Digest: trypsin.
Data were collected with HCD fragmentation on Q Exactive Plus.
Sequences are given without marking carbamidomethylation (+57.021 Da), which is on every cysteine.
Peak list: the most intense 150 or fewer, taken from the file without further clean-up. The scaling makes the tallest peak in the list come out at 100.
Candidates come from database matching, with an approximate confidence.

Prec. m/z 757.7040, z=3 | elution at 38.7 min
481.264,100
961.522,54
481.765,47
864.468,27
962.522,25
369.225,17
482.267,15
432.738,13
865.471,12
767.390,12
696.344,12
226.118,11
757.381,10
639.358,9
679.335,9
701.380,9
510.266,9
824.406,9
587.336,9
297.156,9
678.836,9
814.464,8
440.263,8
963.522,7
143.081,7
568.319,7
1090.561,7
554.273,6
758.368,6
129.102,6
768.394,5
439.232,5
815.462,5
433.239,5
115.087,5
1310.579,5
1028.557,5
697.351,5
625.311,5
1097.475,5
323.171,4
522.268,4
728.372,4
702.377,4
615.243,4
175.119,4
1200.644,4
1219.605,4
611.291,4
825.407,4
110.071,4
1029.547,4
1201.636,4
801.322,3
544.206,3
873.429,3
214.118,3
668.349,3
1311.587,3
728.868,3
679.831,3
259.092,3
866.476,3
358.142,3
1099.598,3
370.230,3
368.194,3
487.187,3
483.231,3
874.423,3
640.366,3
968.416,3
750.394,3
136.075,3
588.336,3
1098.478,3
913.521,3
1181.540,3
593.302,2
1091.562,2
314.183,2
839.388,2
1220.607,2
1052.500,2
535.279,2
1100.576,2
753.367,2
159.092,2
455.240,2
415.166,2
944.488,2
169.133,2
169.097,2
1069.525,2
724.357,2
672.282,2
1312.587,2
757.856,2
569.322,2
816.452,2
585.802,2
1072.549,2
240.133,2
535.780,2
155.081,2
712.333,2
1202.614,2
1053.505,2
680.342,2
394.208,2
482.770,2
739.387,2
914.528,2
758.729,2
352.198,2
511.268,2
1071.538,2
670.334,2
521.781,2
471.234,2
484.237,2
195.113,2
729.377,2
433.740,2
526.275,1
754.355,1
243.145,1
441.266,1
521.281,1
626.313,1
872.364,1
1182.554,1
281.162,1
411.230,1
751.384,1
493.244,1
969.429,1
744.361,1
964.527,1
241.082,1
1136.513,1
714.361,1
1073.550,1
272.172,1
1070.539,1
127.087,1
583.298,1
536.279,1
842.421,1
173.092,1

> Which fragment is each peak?
y1 +R 175.119
y2 +P 272.172
y3 +P 369.225
y4 +A 440.263
y5 +Q 568.319
y6 +A 639.358
y8 +PQ 864.468
y8++ 432.738
y9 +P 961.522
y9++ 481.264
y10 +E 1090.561
y11 +E 1219.605
y13++ +PM 724.357
b2 +AA 143.081
b3 +A 214.118
b5 +PQ 439.232
b6 +A 510.266
b7 +W 696.344
b8 +A 767.390
b9 +G 824.406
b11 +PM 1052.500
b12 +E 1181.540
b13 +E 1310.579
y3-NH3 352.198
y7-NH3 750.394
y9-NH3 944.488
y10-H2O 1072.549
y14-NH3++ 744.361
b6-NH3 493.244
a2 115.087
a7 668.349
a8 739.387
internal-GP-CO 127.087
internal-GP 155.081
internal-AP 169.097
internal-PP 195.113
internal-PQ 226.118
internal-AAP 240.133
internal-EE-H2O 241.082
internal-EE 259.092
internal-APQ 297.156
internal-PPQ 323.171
internal-PME 358.142
internal-AAPQ 368.194
internal-PPQA 394.208
internal-GPME 415.166
internal-PMEE 487.187
internal-PPQAQ 522.268
internal-PQAWA 554.273
internal-PPQAQA 593.302
internal-PQAWAG 611.291
imm. W 159.092
y3 M+1 370.230
y8++ M+1 433.239
y8++ M+2 433.740
y4 M+1 441.266
y9++ M+1 481.765
y9++ M+2 482.267
y9++ M+3 482.770
b6 M+1 511.268
y5 M+1 569.322
y6 M+1 640.366
b7 M+1 697.351
b8 M+1 768.394
b9 M+1 825.407
y8 M+1 865.471
y8 M+2 866.476
y9 M+1 962.522
y9 M+2 963.522
y9 M+3 964.527
b11 M+1 1053.505
y10-H2O M+1 1073.550
y10 M+1 1091.562
y11 M+1 1220.607
b13 M+1 1311.587
b13 M+2 1312.587

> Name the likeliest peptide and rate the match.
AAAPQAWAGPMEEPPQAQAPPR
Confidence: secure, 99%

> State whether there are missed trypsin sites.
Missed cleavages: none.

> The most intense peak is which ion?
The ion y9++ accounts for m/z 481.264: the last 9 residues (PPQAQAPPR), charge 2+.

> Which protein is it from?
Drebrin (DBN1, Q16643), residues 391 to 412.

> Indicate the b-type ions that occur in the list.
b2, b3, b5, b6, b7, b8, b9, b11, b12 and b13.